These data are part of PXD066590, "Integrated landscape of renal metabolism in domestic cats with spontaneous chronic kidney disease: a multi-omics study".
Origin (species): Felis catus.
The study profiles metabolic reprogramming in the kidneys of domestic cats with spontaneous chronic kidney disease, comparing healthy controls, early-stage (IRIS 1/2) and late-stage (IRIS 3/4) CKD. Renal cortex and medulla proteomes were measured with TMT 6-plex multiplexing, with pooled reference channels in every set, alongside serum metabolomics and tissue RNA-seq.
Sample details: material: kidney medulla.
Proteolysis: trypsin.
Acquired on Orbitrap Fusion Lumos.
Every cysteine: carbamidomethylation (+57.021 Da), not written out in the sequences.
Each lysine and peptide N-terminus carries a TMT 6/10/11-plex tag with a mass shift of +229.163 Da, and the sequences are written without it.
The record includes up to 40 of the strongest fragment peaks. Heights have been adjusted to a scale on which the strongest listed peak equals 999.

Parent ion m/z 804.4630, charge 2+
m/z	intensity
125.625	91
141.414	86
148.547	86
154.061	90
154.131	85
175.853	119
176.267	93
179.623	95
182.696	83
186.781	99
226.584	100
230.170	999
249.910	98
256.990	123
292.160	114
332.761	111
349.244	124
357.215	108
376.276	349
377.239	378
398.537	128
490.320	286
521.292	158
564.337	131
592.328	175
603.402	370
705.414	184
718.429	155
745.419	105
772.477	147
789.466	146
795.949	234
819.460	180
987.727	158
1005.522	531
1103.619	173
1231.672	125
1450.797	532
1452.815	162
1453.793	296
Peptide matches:
* FQSLNADINK (99%)
Formula: C66[13C]8H120N16[15N]2O21
Precursor mass error: +1.9 ppm
Matched intensity: 57%
Protein's organism: Felis catus
Residues the ladder does not order: none
Ion assignments: 376.276 y(1), 490.320 y(2), 603.402 y(3), 718.429 y(4), 789.466 y(5), 1103.619 y(8), 377.239 b(1), 592.328 b(3), 705.414 b(4), 819.460 b(5), 1005.522 b(7), 349.244 a(1), 564.337 a(3), 795.949 precursor-NH3 2+, 230.170 whole tag